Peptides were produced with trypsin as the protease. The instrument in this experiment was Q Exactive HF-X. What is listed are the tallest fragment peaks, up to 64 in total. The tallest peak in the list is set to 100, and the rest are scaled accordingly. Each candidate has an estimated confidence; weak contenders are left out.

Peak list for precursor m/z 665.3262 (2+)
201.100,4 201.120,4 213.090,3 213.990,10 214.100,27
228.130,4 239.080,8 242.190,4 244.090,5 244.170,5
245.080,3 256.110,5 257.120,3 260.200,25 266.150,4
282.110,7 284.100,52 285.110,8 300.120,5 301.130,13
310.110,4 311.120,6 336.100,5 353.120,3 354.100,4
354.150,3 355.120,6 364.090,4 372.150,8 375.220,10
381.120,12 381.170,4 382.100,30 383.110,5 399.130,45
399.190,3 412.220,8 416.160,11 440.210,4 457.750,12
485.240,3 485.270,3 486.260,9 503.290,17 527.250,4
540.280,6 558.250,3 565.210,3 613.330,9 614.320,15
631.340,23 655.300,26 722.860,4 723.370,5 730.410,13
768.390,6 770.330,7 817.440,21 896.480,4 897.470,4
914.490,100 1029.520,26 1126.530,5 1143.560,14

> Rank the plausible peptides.
WNDPSVQQDIK
Estimated probability: 99%

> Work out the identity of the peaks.
y2 (260.200), internal-DPS-H2O (282.110), b2-NH3 (284.100), internal-DPS (300.120), b2 (301.130), internal-QQD (372.150), y3 (375.220), b3-NH3 (399.130), internal-DPSV (399.190), internal-PSVQ (412.220), b3 (416.160), y8²⁺ (457.750), y4-H2O (485.270), y4-NH3 (486.260), y4 (503.290), internal-PSVQQ (540.280), y5-H2O (613.330), y5-NH3 (614.320), y5 (631.340), internal-PSVQQD (655.300), y6 (730.410), y7 (817.440), y8-H2O (896.480), y8-NH3 (897.470), y8 (914.490), y9 (1029.520), y10-NH3 (1126.530), y10 (1143.560)

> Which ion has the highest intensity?
The peak at m/z 914.490 comes from y8, that is, the last 8 residues (PSVQQDIK), charge 1+.

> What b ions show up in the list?
b2 and b3.

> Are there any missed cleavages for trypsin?
No missed sites.

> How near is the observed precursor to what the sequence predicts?
The expected m/z is 665.3253, making the error +1.3 ppm.